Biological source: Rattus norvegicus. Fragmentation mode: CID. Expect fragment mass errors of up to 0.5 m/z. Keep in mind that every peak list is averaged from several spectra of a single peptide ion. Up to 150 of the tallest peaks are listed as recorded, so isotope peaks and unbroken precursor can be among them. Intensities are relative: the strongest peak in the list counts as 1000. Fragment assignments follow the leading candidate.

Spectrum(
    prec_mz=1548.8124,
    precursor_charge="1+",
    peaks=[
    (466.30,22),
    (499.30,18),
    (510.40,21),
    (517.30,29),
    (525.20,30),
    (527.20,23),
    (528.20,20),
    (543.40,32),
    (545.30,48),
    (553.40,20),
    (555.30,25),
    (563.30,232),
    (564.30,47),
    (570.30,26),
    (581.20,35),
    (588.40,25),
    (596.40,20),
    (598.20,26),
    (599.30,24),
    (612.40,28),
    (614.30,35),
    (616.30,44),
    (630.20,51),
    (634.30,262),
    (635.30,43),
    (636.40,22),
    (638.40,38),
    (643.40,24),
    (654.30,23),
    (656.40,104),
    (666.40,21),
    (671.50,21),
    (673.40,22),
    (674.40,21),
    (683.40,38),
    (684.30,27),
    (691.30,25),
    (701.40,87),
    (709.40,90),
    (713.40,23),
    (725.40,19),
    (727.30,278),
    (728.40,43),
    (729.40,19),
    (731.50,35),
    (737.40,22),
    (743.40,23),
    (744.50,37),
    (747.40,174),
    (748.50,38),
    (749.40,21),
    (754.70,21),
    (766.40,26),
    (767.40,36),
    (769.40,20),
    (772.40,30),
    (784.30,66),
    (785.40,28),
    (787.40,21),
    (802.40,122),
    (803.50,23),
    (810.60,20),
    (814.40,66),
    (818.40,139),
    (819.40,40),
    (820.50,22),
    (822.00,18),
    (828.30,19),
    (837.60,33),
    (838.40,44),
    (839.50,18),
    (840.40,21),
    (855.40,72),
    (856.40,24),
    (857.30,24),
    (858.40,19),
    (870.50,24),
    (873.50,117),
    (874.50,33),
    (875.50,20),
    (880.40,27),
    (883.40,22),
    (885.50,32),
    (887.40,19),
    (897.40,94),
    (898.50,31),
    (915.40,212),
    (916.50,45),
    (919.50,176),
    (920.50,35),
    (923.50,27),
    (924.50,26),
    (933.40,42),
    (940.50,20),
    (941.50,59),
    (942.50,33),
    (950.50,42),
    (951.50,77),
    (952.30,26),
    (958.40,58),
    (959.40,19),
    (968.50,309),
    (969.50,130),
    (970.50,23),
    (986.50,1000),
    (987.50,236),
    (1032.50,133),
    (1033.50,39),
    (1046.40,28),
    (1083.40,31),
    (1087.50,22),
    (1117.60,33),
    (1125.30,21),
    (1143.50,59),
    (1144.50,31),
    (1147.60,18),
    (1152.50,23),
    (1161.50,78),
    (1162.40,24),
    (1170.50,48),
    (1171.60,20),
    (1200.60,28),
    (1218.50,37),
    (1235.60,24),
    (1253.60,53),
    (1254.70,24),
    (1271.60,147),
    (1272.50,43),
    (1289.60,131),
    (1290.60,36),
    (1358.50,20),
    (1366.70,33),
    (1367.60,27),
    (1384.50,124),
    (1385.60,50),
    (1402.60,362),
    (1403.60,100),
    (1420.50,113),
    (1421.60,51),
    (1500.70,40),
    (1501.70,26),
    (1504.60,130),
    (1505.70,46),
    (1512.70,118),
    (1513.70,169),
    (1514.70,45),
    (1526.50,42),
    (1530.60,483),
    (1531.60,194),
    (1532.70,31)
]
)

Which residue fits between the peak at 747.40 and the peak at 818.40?
With a residue mass of 71.04, alanine (A) matches the gap of 71.00.

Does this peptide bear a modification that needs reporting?
None to report.

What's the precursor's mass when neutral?
In daltons, 1547.805, from (m/z − 1.00728) × 1.

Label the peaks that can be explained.
- b9, 986.50
- prec-H2O, 1530.60
- b13, 1402.60
- b9-H2O, 968.50
- y6, 634.30
- b9 isotope, 987.50
- y5, 563.30
- b8, 915.40
- y9, 919.50
- y7, 747.40
- b12, 1271.60
- y8, 818.40
- y10, 1032.50
- y12, 1289.60
- b9-H2O isotope, 969.50
- b7, 802.40
- b13 isotope, 1403.60
- b8-H2O, 897.40
- y5 isotope, 564.30
- b8 isotope, 916.50
- y6 isotope, 635.30
- b12 isotope, 1272.50
- y8 isotope, 819.40
- y10 isotope, 1033.50
- y7 isotope, 748.50
- y12 isotope, 1290.60
- y9 isotope, 920.50
- b8-H2O isotope, 898.50
- b7 isotope, 803.50

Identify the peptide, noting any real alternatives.
MQKEITALAPSTMK - 99%

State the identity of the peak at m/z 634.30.
At m/z 634.30: y6, corresponding to the last 6 residues (APSTMK), charge 1+.

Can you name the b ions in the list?
b7, b8, b9, b12 and b13.